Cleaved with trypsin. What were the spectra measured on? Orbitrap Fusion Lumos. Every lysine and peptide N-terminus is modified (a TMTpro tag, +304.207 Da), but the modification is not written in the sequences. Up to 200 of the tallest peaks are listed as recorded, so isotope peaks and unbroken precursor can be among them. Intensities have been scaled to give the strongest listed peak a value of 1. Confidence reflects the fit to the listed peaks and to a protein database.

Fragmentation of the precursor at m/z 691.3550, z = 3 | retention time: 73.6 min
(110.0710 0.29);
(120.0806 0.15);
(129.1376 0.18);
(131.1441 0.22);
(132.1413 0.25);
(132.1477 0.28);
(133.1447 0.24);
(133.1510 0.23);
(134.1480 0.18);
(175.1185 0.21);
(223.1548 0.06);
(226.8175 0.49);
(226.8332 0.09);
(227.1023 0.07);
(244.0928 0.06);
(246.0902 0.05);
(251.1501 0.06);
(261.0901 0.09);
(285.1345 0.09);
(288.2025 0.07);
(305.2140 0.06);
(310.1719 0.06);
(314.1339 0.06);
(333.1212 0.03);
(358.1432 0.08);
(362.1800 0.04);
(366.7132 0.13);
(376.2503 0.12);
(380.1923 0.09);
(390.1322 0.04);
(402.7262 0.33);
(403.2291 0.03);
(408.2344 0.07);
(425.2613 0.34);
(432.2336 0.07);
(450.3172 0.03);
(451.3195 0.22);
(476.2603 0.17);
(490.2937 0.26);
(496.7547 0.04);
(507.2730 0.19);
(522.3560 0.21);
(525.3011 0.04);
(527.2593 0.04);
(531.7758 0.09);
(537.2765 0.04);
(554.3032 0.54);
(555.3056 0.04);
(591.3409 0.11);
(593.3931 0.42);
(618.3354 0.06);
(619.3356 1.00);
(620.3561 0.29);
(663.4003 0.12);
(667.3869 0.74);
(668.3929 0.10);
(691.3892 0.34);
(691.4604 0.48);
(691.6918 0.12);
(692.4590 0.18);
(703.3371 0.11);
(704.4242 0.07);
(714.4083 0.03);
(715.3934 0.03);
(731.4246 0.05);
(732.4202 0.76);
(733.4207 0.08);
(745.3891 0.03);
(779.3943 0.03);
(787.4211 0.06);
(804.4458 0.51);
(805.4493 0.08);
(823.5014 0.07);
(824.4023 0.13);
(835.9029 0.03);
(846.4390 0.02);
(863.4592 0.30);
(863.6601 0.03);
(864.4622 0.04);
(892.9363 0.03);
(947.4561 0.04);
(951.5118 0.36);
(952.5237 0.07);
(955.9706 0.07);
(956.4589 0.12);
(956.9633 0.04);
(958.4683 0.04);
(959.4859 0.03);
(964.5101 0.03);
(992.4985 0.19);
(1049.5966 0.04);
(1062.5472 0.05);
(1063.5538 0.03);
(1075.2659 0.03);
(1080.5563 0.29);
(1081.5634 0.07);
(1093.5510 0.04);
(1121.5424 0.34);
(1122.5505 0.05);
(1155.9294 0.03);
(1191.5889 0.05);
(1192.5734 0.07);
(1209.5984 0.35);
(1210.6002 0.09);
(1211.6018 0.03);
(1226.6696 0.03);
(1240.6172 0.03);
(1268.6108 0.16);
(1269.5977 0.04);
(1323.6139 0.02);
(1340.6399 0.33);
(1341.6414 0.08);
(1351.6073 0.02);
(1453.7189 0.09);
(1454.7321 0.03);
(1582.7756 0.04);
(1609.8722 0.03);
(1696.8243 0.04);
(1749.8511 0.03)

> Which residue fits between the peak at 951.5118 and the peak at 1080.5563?
With a residue mass of 129.0426, glutamate (E) matches the gap of 129.0445.

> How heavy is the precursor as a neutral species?
That works out to 2071.043 Da: (m/z − 1.00728) × 3.

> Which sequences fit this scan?
ANELMEEFHIEHLR, 99%

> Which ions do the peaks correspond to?
y1 = 175.1185 | y2 = 288.2025 | y3 = 425.2613 | y4 = 554.3032 | y5 = 667.3869 | y6 = 804.4458 | y6++ = 402.7262 | y7 = 951.5118 | y7++ = 476.2603 | y8 = 1080.5563 | y9 = 1209.5984 | y10 = 1340.6399 | y11 = 1453.7189 | y12 = 1582.7756 | b1 = 376.2503 | b2 = 490.2937 | b3 = 619.3356 | b4 = 732.4202 | b5 = 863.4592 | b6 = 992.4985 | b7 = 1121.5424 | b8 = 1268.6108 | b9++ = 703.3371 | b11++ = 824.4023 | b12++ = 892.9363 | y3-NH3 = 408.2344 | y4-NH3 = 537.2765 | y6-NH3 = 787.4211 | y8-H2O = 1062.5472 | y8-H2O++ = 531.7758 | y9-H2O = 1191.5889 | y9-NH3 = 1192.5734 | y10-NH3 = 1323.6139 | b4-H2O = 714.4083 | b4-NH3 = 715.3934 | b5-NH3 = 846.4390 | a3 = 591.3409 | a4 = 704.4242 | a6 = 964.5101 | a7 = 1093.5510 | a8 = 1240.6172 | internal HI-CO = 223.1548 | internal NE = 244.0928 | internal HI = 251.1501 | internal ME = 261.0901 | internal FH = 285.1345 | internal HIE-H2O = 362.1800 | internal HIE = 380.1923 | internal MEE = 390.1322 | internal EFHI = 527.2593 | H immonium = 110.0710 | F immonium = 120.0806 | tag ion = 305.2140 | tag reporter = 129.1376 | tag reporter = 131.1441 | tag reporter = 132.1413 | tag reporter = 132.1477 | tag reporter = 133.1447 | tag reporter = 133.1510 | tag reporter = 134.1480 | y6++ isotope = 403.2291 | y4 isotope = 555.3056 | y5 isotope = 668.3929 | b4 isotope = 733.4207 | y6 isotope = 805.4493 | b5 isotope = 864.4622 | y7 isotope = 952.5237 | y8-H2O isotope = 1063.5538 | y8 isotope = 1081.5634 | b7 isotope = 1122.5505 | y9 isotope = 1210.6002 | y9 2nd isotope = 1211.6018 | y10 isotope = 1341.6414 | y11 isotope = 1454.7321

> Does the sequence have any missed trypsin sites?
None present.

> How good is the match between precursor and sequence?
Since the calculated m/z is 691.3567, the error works out to -2.4 ppm.